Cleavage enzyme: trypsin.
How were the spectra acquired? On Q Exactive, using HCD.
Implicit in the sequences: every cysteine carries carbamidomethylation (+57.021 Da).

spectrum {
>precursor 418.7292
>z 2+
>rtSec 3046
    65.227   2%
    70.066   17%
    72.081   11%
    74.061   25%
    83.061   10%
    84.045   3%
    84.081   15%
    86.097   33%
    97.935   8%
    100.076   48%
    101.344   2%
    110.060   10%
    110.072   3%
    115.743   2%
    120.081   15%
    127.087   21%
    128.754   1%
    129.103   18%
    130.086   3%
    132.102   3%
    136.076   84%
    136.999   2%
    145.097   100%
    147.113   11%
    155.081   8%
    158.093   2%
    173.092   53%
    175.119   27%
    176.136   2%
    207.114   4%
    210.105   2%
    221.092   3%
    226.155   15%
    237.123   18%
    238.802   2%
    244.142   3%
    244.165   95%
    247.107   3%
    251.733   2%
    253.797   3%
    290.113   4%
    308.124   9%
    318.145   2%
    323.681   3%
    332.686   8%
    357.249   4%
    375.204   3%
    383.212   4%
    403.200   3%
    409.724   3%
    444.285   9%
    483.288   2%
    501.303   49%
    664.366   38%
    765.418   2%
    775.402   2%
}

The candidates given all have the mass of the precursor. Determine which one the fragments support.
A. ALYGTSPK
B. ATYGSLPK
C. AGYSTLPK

B = ATYGSLPK. Matched b and y ions stand at 4 for A, 10 for B and 5 for C.

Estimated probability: 99%
Explained peaks: immonium P (70.066), immonium T (74.061), immonium K-NH3 (84.081), immonium L/I (86.097), y1-H2O+ (129.103), y1-NH3+ (130.086), immonium Y (136.076), a2+ (145.097), y1+ (147.113), b2-H2O+ (155.081), b2+ (173.092), internal YG (221.092), y2-H2O+ (226.155), y2+ (244.165), internal YGS-H2O (290.113), internal YGS (308.124), b3-H2O+ (318.145), y6-H2O++ (323.681), y6++ (332.686), y3+ (357.249), y7++ (383.212), parent-H2O++ (409.724), y4+ (444.285), y5-H2O+ (483.288), y5+ (501.303), y6+ (664.366), y7+ (765.418)